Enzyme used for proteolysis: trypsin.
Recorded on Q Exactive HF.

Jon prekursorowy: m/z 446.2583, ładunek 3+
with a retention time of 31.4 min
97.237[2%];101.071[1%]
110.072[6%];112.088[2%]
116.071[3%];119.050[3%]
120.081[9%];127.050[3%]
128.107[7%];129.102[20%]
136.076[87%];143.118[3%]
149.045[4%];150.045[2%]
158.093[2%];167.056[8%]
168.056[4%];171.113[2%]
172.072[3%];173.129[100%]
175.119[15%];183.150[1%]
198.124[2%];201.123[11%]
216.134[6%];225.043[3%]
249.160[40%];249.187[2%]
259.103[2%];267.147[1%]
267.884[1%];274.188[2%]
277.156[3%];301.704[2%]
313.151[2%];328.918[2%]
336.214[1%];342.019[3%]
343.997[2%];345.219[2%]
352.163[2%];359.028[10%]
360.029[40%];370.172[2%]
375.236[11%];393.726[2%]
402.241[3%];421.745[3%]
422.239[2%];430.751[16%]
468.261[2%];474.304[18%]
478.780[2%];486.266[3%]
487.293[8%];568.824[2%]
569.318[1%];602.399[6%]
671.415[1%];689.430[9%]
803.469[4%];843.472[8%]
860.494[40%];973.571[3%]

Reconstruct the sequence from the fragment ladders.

For precursor m/z 446.2583 and charge 3+: neutral mass 1335.753 Da.

For the y series, read from the C-terminus and start from water plus a proton (19.018):
y1 175.119: +156.101 = R
y2 274.188: +99.069 = V
y3 375.236: +101.048 = T
y4 474.304: +99.068 = V
y5 602.399: +128.095 = K
y6 689.430: +87.031 = S
y7 803.469: +114.039 = N
y8 860.494: +57.025 = G
y9 973.571: +113.077 = L/I
What is left from the last y ion to MH+: 363.19 = a stretch of undetermined residues

Result: {363.19}LGNSKVTVR, incomplete where a mass is shown. L is written for L/I.

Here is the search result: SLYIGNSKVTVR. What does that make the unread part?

SLY accounts for the 363.19 gap (calc. 363.179).
The peptide's calculated mass is 1335.751 Da.

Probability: 0.99
Peak labels:
| m/z | ion |
|---|---|
| 175.119 | y1 |
| 274.188 | y2 |
| 375.236 | y3 |
| 474.304 | y4 |
| 602.399 | y5 |
| 301.704 | y5++ |
| 689.430 | y6 |
| 345.219 | y6++ |
| 803.469 | y7 |
| 402.241 | y7++ |
| 860.494 | y8 |
| 430.751 | y8++ |
| 973.571 | y9 |
| 487.293 | y9++ |
| 568.824 | y10++ |
| 201.123 | b2 |
| 158.093 | y1-NH3 |
| 671.415 | y6-H2O |
| 336.214 | y6-H2O++ |
| 393.726 | y7-NH3++ |
| 843.472 | y8-NH3 |
| 421.745 | y8-H2O++ |
| 422.239 | y8-NH3++ |
| 478.780 | y9-NH3++ |
| 173.129 | a2 |
| 143.118 | int(IG-CO) |
| 171.113 | int(IG) |
| 172.072 | int(GN) |
| 198.124 | int(SK-H2O) |
| 216.134 | int(SK) |
| 249.160 | int(LY-CO) |
| 259.103 | int(GNS) |
| 277.156 | int(LY) |
| 112.088 | R-NH3 immonium |
| 136.076 | Y immonium |